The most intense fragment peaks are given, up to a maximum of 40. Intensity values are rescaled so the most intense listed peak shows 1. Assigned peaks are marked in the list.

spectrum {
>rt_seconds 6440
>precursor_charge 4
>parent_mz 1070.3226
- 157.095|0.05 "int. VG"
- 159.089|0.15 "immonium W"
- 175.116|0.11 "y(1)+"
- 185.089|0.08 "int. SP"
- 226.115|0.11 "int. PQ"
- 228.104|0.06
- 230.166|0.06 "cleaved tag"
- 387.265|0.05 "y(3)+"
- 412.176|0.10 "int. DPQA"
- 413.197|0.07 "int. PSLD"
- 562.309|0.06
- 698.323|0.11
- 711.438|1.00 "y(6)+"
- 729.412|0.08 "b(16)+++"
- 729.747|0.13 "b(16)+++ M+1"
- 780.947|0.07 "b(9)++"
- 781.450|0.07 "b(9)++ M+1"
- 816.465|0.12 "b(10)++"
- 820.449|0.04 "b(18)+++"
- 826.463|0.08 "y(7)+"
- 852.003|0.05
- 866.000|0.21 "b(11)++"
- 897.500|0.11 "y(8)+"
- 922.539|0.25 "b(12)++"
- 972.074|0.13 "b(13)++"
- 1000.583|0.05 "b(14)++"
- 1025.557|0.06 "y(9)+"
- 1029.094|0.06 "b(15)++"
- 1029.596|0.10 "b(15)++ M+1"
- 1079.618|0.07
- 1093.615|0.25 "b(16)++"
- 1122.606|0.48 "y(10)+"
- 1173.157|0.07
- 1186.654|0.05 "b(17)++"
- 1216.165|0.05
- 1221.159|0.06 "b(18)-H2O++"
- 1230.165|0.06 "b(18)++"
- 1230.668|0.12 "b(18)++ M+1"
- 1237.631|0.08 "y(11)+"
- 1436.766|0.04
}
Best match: [+229.1629]-FLLGRK[+229.1629]EEEAVLVGGEWSPSLDGLDPQADPQVLVR
Posterior probability: 99%
Also possible: nothing close
Mods: a TMT 6/10/11-plex tag on the N-terminus and a TMT 6/10/11-plex tag on K6
Calculated mass: 4277.3102 Da
Precursor error: -11.4 ppm
Matched intensity: 90%
Bond coverage: 18 of 34
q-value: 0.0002
Precursor neutral mass: 4277.261 Da

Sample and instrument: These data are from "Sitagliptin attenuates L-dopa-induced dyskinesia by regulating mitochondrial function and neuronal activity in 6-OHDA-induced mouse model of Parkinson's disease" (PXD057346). The sample derives from Mus musculus. Recorded for this sample: run type: fraction series; material: striatum; mixed conditions: vehicle + L-dopa and sitagliptin + L-dopa; fraction: fraction 09. Enzymatic digestion was performed using trypsin. Run on Orbitrap Exploris 240, fragmented with HCD.